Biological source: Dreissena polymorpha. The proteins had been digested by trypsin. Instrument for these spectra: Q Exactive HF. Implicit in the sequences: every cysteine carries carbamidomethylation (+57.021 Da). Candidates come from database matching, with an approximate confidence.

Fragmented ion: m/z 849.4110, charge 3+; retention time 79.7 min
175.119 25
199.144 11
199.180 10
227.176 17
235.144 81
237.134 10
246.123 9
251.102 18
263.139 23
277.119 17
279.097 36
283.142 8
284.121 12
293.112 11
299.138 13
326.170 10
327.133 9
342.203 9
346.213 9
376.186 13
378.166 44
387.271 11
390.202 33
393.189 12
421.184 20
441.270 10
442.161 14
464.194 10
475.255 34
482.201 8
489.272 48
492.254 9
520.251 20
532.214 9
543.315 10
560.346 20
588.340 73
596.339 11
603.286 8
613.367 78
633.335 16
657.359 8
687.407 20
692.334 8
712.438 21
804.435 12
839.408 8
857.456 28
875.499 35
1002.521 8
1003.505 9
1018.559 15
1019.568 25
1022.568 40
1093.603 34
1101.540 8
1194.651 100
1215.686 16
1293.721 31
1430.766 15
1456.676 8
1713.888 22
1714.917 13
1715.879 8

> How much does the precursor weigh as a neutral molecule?
Mass (neutral) 2545.211 Da, computed as (m/z − 1.00728) × 3.

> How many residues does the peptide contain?
21 residues long.

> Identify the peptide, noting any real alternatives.
VYDYYEPADHVTAFYVPEVLR
How sure: confident

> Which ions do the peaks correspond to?
175.119 → y1
235.144 → a2
237.134 → HV internal
251.102 → YD-CO internal
263.139 → b2
279.097 → YD internal
284.121 → PAD internal
293.112 → YE internal
299.138 → YY-CO internal
326.170 → VPE internal
327.133 → YY internal
342.203 → EVL internal
378.166 → b3
387.271 → y3
421.184 → PADH internal
442.161 → YDY internal
520.251 → PADHV internal
596.339 → y5-NH3
613.367 → y5
712.438 → y6
857.456 → y15++
875.499 → y7
1003.505 → y17++
1022.568 → y8
1093.603 → y9
1194.651 → y10
1293.721 → y11
1713.888 → y15

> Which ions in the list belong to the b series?
b2 and b3.